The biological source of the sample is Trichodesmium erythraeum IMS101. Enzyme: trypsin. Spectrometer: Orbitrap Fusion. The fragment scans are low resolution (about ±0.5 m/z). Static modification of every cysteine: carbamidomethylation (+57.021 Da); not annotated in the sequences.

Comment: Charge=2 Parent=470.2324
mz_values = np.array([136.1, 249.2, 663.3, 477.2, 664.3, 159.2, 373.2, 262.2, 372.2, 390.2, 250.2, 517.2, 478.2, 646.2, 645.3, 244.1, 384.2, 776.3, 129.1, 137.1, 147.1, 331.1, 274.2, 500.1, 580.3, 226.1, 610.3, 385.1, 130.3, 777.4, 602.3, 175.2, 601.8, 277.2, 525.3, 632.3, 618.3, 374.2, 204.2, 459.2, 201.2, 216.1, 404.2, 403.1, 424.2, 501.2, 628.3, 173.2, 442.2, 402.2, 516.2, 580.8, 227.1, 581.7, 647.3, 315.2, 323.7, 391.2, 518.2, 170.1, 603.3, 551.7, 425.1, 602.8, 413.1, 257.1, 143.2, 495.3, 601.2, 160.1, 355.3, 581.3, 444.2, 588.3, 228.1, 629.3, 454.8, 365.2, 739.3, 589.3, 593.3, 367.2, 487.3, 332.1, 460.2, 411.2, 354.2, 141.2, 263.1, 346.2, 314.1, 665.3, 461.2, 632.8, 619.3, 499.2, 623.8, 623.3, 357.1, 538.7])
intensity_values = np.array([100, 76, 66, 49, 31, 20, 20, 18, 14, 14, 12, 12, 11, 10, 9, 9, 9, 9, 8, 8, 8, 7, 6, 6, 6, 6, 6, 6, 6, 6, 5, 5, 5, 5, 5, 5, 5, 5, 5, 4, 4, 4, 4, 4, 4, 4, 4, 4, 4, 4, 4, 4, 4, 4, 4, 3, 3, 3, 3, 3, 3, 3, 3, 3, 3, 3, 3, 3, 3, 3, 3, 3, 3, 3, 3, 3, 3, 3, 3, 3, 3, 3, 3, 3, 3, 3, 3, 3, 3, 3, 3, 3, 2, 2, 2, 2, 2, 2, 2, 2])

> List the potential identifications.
{"YIWSQDK": 0.99}

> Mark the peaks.
249.2 (a2); 663.3 (y5); 477.2 (y4); 664.3 (y5 M+1); 159.2 (immonium W); 373.2 (y3-NH3); 262.2 (y2); 372.2 (y3-H2O); 390.2 (y3); 478.2 (y4 M+1); 646.2 (y5-NH3); 645.3 (y5-H2O); 244.1 (y2-H2O); 776.3 (y6 or b6-NH3); 129.1 (y1-H2O); 147.1 (y1); 277.2 (b2); 374.2 (y3-NH3 M+1); 459.2 (y4-H2O); 647.3 (y5-NH3 M+1); 391.2 (y3 M+1)

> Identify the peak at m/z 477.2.
At m/z 477.2: y4, corresponding to the last 4 residues (SQDK), charge 1+.

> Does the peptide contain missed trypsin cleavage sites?
No missed cleavages.

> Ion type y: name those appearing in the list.
y1, y2, y3, y4 and y5.

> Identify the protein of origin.
DUF2231 domain-containing protein (Tery_0279, Q119R3), residues 141 to 147.